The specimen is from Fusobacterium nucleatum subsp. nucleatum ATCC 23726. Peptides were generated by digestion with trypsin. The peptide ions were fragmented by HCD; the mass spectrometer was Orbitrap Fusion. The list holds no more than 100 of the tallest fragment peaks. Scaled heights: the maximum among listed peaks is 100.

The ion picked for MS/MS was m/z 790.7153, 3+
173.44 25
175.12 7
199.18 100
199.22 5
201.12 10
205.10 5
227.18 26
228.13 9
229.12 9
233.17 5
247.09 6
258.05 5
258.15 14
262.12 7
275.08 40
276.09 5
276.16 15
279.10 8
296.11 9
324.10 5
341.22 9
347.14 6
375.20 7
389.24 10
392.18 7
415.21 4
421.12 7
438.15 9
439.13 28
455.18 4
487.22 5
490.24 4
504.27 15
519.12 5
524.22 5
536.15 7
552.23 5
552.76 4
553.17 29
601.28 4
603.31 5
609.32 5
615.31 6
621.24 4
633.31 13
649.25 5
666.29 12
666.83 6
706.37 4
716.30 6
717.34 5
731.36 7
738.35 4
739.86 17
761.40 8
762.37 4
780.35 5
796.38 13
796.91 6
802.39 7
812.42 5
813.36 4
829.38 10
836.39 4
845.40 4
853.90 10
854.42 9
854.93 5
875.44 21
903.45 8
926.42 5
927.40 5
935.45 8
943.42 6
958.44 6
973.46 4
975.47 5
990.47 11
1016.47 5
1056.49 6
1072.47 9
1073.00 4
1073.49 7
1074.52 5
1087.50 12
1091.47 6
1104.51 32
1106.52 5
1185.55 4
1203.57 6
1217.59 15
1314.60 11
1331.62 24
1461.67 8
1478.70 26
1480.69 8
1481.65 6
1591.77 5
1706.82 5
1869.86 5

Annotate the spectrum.
199.18  a2
201.12  int. DI-CO
227.18  b2
228.13  int. IN
229.12  int. DI
258.15  y2-H2O
262.12  int. FN
275.08  int. NC(+57.02)
276.16  y2
279.10  int. YD
324.10  int. C(+57.02)Y
341.22  b3
375.20  int. IFN
389.24  y3
392.18  int. YDI
487.22  y8-NH3++
504.27  y4
552.76  y9++
615.31  y5-H2O
633.31  y5
739.86  y12++
761.40  y6
845.40  y14-NH3++
853.90  y14++
875.44  y7
935.45  y15++
973.46  y8-NH3
990.47  y8
1072.47  y17++
1087.50  y9-NH3
1104.51  y9
1217.59  y10
1314.60  y11-NH3
1331.62  y11
1461.67  y12-NH3
1478.70  y12
1591.77  y13
1706.82  y14
1869.86  y15

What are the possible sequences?
LINC(+57.02)YDIFNLNDNKEDIEK, probability 99%

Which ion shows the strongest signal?
m/z 199.18 is due to a2, that is, the first 2 residues (LI), charge 1+, minus CO.